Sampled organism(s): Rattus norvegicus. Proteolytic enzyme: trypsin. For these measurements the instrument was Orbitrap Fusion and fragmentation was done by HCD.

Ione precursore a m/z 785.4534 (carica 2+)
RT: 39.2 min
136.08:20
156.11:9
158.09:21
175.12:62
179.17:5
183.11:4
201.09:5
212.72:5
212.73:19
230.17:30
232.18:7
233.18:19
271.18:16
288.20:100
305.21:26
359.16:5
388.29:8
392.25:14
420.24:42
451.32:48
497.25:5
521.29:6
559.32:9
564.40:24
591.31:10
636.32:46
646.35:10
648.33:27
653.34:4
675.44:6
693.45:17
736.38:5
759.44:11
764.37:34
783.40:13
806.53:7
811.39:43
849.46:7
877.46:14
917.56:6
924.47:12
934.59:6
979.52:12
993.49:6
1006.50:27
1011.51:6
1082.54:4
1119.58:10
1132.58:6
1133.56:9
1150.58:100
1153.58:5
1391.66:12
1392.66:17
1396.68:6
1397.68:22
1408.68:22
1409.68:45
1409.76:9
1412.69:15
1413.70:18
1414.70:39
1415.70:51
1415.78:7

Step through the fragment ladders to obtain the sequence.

The precursor appears at m/z 785.4534 with charge 2+; its neutral mass is 1568.892 Da.

In the y series, reading runs from the C-terminus and begins at water plus a proton (19.018):
y1 451.32: +432.30 = K(+304.21)
y2 564.40: +113.08 = L/I
y3 693.45: +129.05 = E
y4 806.53: +113.08 = L/I
y5 934.59: +128.06 = Q
Gap from the last y ion to MH+: 635.31 = a stretch that the mass alone does not identify

From a start of one proton (1.007), the b ions read from the N-terminal end:
b1 392.25: +391.24 = S with the terminal +304.21
b2 521.29: +129.04 = E
b3 636.32: +115.03 = D
b4 764.37: +128.05 = Q
b5 877.46: +113.09 = L/I
b6 1006.50: +129.04 = E
b7 1119.58: +113.08 = L/I
From the final b ion to the whole peptide (MH+ minus water): 432.31 = K(+304.21)

Spectrum assigned to [TMTpro]-SEDQIELK[TMTpro] (calc. 1568.891 Da). The steps do not tell L from I, so the letters chosen there are not shown by the ladders.

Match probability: 99%
Marked peaks: 451.32 [y1] | 564.40 [y2] | 693.45 [y3] | 806.53 [y4] | 934.59 [y5] | 392.25 [b1] | 521.29 [b2] | 636.32 [b3] | 764.37 [b4] | 877.46 [b5] | 1006.50 [b6] | 1119.58 [b7] | 675.44 [y3-H2O] | 917.56 [y5-NH3] | 736.38 [a4] | 849.46 [a5] | 305.21 [tag ion]
Another precursor seems to contribute: [TMTpro]-DGNGYISAAELR [z=2] - 175.12 [y1] | 288.20 [y2] | 559.32 [y5] | 591.31 [b3] | 646.35 [y6] | 648.33 [b4] | 759.44 [y7] | 811.39 [b5] | 924.47 [b6] | 979.52 [y9] | 1011.51 [b7] | 1082.54 [b8] | 1150.58 [y11] | 1153.58 [b9]